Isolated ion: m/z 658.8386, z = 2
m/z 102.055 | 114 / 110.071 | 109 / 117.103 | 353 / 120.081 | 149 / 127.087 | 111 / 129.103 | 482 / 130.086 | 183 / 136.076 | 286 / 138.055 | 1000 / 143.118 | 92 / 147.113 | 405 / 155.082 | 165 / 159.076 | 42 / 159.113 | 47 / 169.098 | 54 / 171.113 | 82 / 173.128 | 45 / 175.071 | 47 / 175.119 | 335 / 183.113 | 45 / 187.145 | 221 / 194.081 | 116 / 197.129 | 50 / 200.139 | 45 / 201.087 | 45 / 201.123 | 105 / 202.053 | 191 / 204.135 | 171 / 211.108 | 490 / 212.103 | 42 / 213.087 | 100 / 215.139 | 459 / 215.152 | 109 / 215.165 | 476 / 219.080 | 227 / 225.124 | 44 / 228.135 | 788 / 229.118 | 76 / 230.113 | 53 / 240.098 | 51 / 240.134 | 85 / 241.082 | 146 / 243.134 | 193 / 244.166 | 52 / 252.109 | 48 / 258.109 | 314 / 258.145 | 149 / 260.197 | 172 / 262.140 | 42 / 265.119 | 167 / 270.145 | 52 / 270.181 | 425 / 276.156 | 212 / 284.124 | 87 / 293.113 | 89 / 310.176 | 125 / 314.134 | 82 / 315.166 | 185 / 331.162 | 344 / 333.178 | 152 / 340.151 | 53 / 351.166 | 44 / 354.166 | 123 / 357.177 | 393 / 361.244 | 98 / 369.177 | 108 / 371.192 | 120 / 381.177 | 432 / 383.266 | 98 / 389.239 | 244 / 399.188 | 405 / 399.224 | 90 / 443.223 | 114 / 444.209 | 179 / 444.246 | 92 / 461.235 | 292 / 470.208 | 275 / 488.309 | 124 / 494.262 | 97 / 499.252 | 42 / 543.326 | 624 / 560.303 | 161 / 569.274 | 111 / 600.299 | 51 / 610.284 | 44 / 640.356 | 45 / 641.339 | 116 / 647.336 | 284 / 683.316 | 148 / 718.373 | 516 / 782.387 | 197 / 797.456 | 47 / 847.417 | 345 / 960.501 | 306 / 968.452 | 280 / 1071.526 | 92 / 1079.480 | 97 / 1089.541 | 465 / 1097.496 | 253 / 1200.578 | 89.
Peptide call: VQELEASVQEGK, near certain
Modified residues: none
Elemental formula: C55H93N15O22
Theoretical neutral mass: 1315.6620 Da
Error: +0.5 ppm
Intensity explained: 36%
Bonds covered: 10 of 11
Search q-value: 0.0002
From protein: Caspase recruitment domain-containing protein 9 (CARD9, Q9H257)
Protein's organism: Homo sapiens
Neutral mass: 1315.663 Da
Residues the ladder does not order: V1-Q2
Fragment ions: 147.113 = y1 +K | 204.135 = y2 +G | 333.178 = y3 +E | 461.235 = y4 +Q | 560.303 = y5 +V | 647.336 = y6 +S | 718.373 = y7 +A | 847.417 = y8 +E | 960.501 = y9 +L | 1089.541 = y10 +E | 228.135 = b2 +VQ | 357.177 = b3 +E | 129.103 = y1-H2O | 130.086 = y1-NH3 | 315.166 = y3-H2O | 443.223 = y4-H2O | 444.209 = y4-NH3 | 1071.526 = y10-H2O | 1200.578 = y11-NH3 | 600.299 = y11-H2O^2+ | 211.108 = b2-NH3 | 340.151 = b3-NH3 | 200.139 = a2 | 240.134 = internal ASV-H2O | 258.145 = internal ASV | 371.192 = internal QEL | 102.055 = Imm-E

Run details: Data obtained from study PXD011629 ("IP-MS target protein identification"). Proteins were digested with trypsin. Note that fragmentation was by HCD.